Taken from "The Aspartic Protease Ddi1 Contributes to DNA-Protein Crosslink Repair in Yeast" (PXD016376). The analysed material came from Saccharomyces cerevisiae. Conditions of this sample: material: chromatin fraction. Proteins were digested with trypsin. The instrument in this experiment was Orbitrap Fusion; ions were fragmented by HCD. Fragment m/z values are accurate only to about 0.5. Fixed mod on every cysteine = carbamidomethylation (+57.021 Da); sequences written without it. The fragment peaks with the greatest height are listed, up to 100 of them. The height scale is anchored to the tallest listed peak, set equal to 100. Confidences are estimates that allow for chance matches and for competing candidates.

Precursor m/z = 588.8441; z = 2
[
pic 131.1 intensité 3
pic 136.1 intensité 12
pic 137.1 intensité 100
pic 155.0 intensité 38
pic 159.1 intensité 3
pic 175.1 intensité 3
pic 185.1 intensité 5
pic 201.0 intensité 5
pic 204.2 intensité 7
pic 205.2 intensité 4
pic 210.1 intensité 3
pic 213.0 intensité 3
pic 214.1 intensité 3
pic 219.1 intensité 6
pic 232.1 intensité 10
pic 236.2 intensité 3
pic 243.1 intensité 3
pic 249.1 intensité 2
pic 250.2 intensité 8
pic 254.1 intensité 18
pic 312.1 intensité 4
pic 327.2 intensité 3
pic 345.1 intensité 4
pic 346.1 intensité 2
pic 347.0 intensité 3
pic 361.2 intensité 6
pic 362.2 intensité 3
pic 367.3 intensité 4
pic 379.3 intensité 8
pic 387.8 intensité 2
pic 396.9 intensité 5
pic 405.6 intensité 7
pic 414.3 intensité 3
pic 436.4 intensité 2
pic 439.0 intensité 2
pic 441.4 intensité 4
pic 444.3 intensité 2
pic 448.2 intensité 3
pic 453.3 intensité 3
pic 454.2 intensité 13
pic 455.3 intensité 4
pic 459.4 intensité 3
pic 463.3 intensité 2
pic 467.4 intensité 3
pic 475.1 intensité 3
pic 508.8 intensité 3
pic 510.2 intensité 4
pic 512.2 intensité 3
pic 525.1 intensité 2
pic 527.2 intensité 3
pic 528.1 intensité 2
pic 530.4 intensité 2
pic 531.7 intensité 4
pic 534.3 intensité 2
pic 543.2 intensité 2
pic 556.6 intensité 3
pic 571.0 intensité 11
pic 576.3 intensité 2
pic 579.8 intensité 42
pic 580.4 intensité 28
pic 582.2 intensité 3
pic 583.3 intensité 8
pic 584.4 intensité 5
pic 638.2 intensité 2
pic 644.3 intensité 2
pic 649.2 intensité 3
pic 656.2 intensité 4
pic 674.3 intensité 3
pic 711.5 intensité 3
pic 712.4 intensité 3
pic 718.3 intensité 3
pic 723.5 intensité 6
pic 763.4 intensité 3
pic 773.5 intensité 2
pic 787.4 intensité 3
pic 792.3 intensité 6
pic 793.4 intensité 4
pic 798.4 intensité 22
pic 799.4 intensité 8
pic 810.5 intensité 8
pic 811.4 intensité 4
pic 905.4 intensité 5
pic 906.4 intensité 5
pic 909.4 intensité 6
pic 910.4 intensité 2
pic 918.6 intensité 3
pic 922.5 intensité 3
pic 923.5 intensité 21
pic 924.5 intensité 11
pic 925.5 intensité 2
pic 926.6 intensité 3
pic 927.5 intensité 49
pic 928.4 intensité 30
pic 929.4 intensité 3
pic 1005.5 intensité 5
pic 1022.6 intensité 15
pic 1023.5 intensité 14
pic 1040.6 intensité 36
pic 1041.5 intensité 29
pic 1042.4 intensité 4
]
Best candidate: K[Label:13C(6)15N(2)]LESQESLVK[Label:13C(6)15N(2)] (confidence 99%)
Mods: a heavy SILAC label on K1 and a heavy SILAC label on K10
Chemical formula: C38[13C]12H89N9[15N]4O18
Theoretical neutral mass: 1175.6733 Da
Explained intensity: 63%
Bonds covered: 8 of 9
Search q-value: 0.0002
From protein: 26S proteasome regulatory subunit RPN5 (RPN5, Q12250)
Taxon: Saccharomyces cerevisiae
Order not shown by the fragments: S4-Q5
Matched peaks: 137.1 y1-H2O | 155.0 y1 | 232.1 b2-H2O | 236.2 y2-H2O | 250.2 b2 | 254.1 y2 | 361.2 b3-H2O | 367.3 y3 | 379.3 b3 | 448.2 b4-H2O | 454.2 y4 | 455.3 y4 iso1 | 576.3 b5-H2O | 579.8 precursor-H2O++ | 583.3 y5 | 798.4 y7 | 799.4 y7 iso1 | 810.5 b7 | 811.4 b7 iso1 | 909.4 y8-H2O | 923.5 b8 | 924.5 b8 iso1 | 927.5 y8 | 928.4 y8 iso1 | 1005.5 b9-NH3 | 1022.6 b9 | 1040.6 y9 | 1041.5 y9 iso1